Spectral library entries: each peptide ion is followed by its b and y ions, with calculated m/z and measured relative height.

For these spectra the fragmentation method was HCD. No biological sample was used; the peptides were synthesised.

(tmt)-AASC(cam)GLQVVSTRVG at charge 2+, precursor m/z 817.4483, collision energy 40
#1 175.108:5% [y2]
#2 301.207:77% [b1]
#3 331.209:12% [y3]
#4 372.244:42% [b2]
#5 432.257:11% [y4]
#6 459.276:20% [b3]
#7 519.289:17% [y5]
#8 618.357:14% [y6]
#9 619.307:21% [b4]
#10 676.329:100% [b5]
#11 717.425:10% [y7]
#12 730.398:6% [b12^2+]
#13 789.413:57% [b6]
#14 845.484:8% [y8]
#15 917.471:62% [b7]
#16 958.568:4% [y9]
#17 1015.589:13% [y10]
#18 1016.540:20% [b8]
#19 1115.608:5% [b9]
#20 1175.620:8% [y11]
#21 1202.640:1% [b10]
#22 1262.652:10% [y12]
#23 1303.688:2% [b11]
#24 1333.689:13% [y13]

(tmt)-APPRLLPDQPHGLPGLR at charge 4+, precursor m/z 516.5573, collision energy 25
#1 175.119:5% [y1]
#2 326.211:5% [b4^2+]
#3 375.224:10% [y7^2+]
#4 423.751:20% [y8^2+]
#5 439.295:5% [b6^2+]
#6 442.277:30% [y4]
#7 484.616:25% [b11^3+]
#8 487.780:20% [y9^2+]
#9 503.623:30% [b12^3+]
#10 541.317:30% [b13^3+]
#11 545.335:100% [b8^2+]
#12 592.675:5% [b15^3+]
#13 593.820:10% [y11^2+]
#14 609.364:60% [b9^2+]
#15 612.383:40% [y6]
#16 749.442:10% [y7]

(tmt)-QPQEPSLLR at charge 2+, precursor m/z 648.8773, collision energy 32
#1 175.119:28% [y1]
#2 288.203:2% [y2]
#3 358.229:98% [b1]
#4 401.287:1% [y3]
#5 455.282:2% [b2]
#6 470.267:3% [y8^2+]
#7 583.340:7% [b3]
#8 585.372:44% [y5]
#9 712.383:38% [b4]
#10 714.414:5% [y6]
#11 842.473:3% [y7]
#12 896.468:8% [b6]
#13 939.526:100% [y8]
#14 1009.552:12% [b7]
#15 1122.636:10% [b8]

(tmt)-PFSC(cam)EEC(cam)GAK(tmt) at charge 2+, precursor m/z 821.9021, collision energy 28
#1 376.276:100% [y1]
#2 447.313:23% [y2]
#3 474.291:62% [b2]
#4 504.334:44% [y3]
#5 561.323:45% [b3]
#6 664.365:76% [y4]
#7 721.354:20% [b4]
#8 793.408:61% [y5]
#9 850.397:54% [b5]
#10 922.450:32% [y6]
#11 979.439:32% [b6]
#12 1082.481:30% [y7]
#13 1139.470:15% [b7]
#14 1169.513:34% [y8]
#15 1196.491:19% [b8]
#16 1267.528:29% [b9]

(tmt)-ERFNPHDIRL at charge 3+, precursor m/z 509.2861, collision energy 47
#1 132.102:3% [y1]
#2 258.161:10% [b2^2+]
#3 288.203:100% [y2]
#4 327.190:3% [y5^2+]
#5 359.213:8% [b1]
#6 388.716:12% [b4^2+]
#7 401.287:48% [y3]
#8 437.243:17% [b5^2+]
#9 505.772:4% [b6^2+]
#10 506.272:5% [y8^2+]
#11 516.314:11% [y4]
#12 563.286:25% [b7^2+]
#13 653.373:4% [y5]
#14 662.382:5% [b3]
#15 750.426:5% [y6]
#16 776.425:5% [b4]

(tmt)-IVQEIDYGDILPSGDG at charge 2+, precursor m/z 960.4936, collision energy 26
#1 335.120:4% [y4]
#2 343.254:1% [b1]
#3 432.173:100% [y5]
#4 442.323:1% [b2]
#5 545.257:17% [y6]
#6 570.381:1% [b3]
#7 699.424:3% [b4]
#8 812.508:7% [b5]
#9 927.535:9% [b6]
#10 1090.598:5% [b7]
#11 1147.620:2% [b8]
#12 1262.647:14% [b9]
#13 1375.731:18% [b10]
#14 1488.815:38% [b11]

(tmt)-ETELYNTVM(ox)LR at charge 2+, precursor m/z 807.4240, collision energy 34
#1 175.119:83% [y1]
#2 288.203:17% [y2]
#3 359.213:100% [b1]
#4 460.260:33% [b2]
#5 589.303:83% [b3]
#6 702.387:83% [b4]
#7 865.450:67% [b5]
#8 979.493:33% [b6]
#9 1080.541:33% [b7]
#10 1179.609:17% [b8]

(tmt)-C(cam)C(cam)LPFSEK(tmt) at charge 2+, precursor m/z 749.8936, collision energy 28
#1 376.276:47% [y1]
#2 390.201:43% [b1]
#3 418.739:3% [y5^2+]
#4 505.318:11% [y2]
#5 550.232:50% [b2]
#6 592.350:21% [y3]
#7 663.316:86% [b3]
#8 739.419:8% [y4]
#9 760.368:2% [b4]
#10 836.472:100% [y5]
#11 907.437:8% [b5]
#12 949.556:11% [y6]
#13 994.469:5% [b6]
#14 1109.586:11% [y7]
#15 1123.511:11% [b7]

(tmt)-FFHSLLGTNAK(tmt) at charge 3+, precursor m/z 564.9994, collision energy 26
#1 281.182:3% [y3^2+]
#2 331.187:16% [b3^2+]
#3 360.216:2% [y5^2+]
#4 374.703:79% [b4^2+]
#5 376.276:31% [y1]
#6 416.758:8% [y6^2+]
#7 431.245:88% [b5^2+]
#8 447.313:34% [y2]
#9 473.300:3% [y7^2+]
#10 487.787:66% [b6^2+]
#11 516.297:38% [b7^2+]
#12 524.307:6% [b2]
#13 561.356:45% [y3]
#14 566.821:14% [b8^2+]
#15 623.843:17% [b9^2+]
#16 659.361:15% [b10^2+]
#17 661.366:13% [b3]
#18 662.403:29% [y4]
#19 719.425:100% [y5]
#20 748.398:10% [b4]
#21 832.509:37% [y6]
#22 861.482:11% [b5]
#23 945.593:4% [y7]
#24 974.566:5% [b6]
#25 1031.588:4% [b7]

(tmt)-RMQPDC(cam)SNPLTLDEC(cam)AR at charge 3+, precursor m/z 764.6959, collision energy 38
#1 175.119:26% [y1]
#2 246.156:4% [y2]
#3 323.189:9% [b3^2+]
#4 371.715:5% [b4^2+]
#5 386.271:7% [b1]
#6 406.187:15% [y3]
#7 429.229:100% [b5^2+]
#8 509.244:11% [b6^2+]
#9 517.312:6% [b2]
#10 535.229:52% [y4]
#11 537.766:6% [y9^2+]
#12 552.760:15% [b7^2+]
#13 609.781:99% [b8^2+]
#14 645.370:9% [b3]
#15 650.256:26% [y5]
#16 658.308:28% [b9^2+]
#17 714.850:9% [b10^2+]
#18 763.340:25% [y6]
#19 857.450:17% [b5]
#20 864.388:71% [y7]
#21 879.429:6% [b13^2+]
#22 977.472:21% [y8]
#23 1074.525:39% [y9]
#24 1218.556:18% [b8]
#25 1435.630:4% [y12]

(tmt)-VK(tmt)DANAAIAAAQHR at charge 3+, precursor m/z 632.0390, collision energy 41
#1 175.119:100% [y1]
#2 312.178:9% [y2]
#3 329.239:12% [b1]
#4 343.752:3% [b2^2+]
#5 383.720:2% [y7^2+]
#6 401.265:77% [b3^2+]
#7 436.784:11% [b4^2+]
#8 440.236:4% [y3]
#9 493.805:55% [b5^2+]
#10 511.274:11% [y4]
#11 529.324:56% [b6^2+]
#12 564.843:73% [b7^2+]
#13 582.311:17% [y5]
#14 621.385:26% [b8^2+]
#15 653.348:38% [y6]
#16 656.903:19% [b9^2+]
#17 692.422:11% [b10^2+]
#18 727.940:5% [b11^2+]
#19 766.432:18% [y7]
#20 783.439:6% [y13^2+]
#21 801.523:4% [b3]
#22 837.469:17% [y8]
#23 908.506:9% [y9]
#24 986.604:3% [b5]
#25 1022.549:5% [y10]
#26 1093.586:14% [y11]

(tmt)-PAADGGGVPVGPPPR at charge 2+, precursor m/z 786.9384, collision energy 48
#1 175.119:51% [y1]
#2 272.172:16% [y2]
#3 369.224:25% [y3]
#4 398.260:51% [b2]
#5 466.277:40% [y4]
#6 469.297:21% [b3]
#7 523.299:29% [y5]
#8 584.324:60% [b4]
#9 588.312:4% [y13^2+]
#10 641.346:12% [b5]
#11 698.367:25% [b6]
#12 719.420:23% [y7]
#13 755.389:100% [b7]
#14 854.457:45% [b8]
#15 875.510:5% [y9]
#16 989.553:45% [y11]
#17 1050.578:4% [b10]
#18 1246.654:5% [y14]

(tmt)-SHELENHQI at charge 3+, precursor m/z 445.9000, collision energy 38
#1 132.102:7% [y1]
#2 227.634:44% [b2^2+]
#3 260.160:4% [y2]
#4 292.156:62% [b3^2+]
#5 317.202:41% [b1]
#6 348.698:20% [b4^2+]
#7 397.219:8% [y3]
#8 413.219:27% [b5^2+]
#9 454.261:100% [b2]
#10 470.240:19% [b6^2+]
#11 511.262:10% [y4]
#12 538.770:8% [b7^2+]
#13 583.304:58% [b3]
#14 640.305:6% [y5]
#15 696.388:13% [b4]
#16 825.430:19% [b5]
#17 939.473:31% [b6]

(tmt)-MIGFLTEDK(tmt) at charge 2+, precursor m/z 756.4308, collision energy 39
#1 361.211:100% [b1]
#2 376.276:100% [y1]
#3 474.295:38% [b2]
#4 491.303:24% [y2]
#5 531.316:33% [b3]
#6 620.345:17% [y3]
#7 678.385:40% [b4]
#8 721.393:32% [y4]
#9 791.469:18% [b5]
#10 834.477:18% [y5]
#11 892.516:9% [b6]
#12 981.545:7% [y6]
#13 1021.559:7% [b7]
#14 1038.567:25% [y7]
#15 1136.586:17% [b8]
#16 1151.651:16% [y8]